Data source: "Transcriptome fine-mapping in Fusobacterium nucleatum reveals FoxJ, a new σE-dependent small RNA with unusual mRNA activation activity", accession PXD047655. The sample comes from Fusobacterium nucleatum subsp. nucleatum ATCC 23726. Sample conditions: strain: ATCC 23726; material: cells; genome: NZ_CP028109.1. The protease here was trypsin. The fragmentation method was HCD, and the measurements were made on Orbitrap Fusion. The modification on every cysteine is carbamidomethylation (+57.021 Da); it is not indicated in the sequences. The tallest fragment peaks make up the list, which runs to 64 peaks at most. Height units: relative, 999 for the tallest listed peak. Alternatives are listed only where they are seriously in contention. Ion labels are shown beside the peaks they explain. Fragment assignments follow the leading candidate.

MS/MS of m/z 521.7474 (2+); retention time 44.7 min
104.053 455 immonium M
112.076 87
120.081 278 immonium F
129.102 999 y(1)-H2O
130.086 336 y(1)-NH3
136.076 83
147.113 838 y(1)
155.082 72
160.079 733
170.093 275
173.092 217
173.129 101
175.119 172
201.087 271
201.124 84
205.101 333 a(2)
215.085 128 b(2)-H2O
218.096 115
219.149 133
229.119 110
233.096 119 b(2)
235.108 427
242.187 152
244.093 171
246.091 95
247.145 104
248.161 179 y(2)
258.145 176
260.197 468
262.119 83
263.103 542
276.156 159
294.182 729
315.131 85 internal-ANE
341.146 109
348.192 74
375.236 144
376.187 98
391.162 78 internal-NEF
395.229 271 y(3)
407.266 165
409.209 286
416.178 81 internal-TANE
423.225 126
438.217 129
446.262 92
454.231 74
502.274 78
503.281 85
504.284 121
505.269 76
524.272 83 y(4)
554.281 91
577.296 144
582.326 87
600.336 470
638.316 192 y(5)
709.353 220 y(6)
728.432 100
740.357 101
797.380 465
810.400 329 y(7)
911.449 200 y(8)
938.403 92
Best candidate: MTTANEFTK
P(correct): 99%
Not ruled out: none close
Chemical formula: C44H71N11O16S | Theoretical neutral mass: 1041.4801 Da | Mass error: +0.1 ppm | Bonds covered: 8 of 8 | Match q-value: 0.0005 | Protein match: phosphoenolpyruvate--glycerone phosphotransferase (dhaK, D5RCT7) | Position in protein: 228-236 | Taxon: Fusobacterium nucleatum | Order taken from the database: none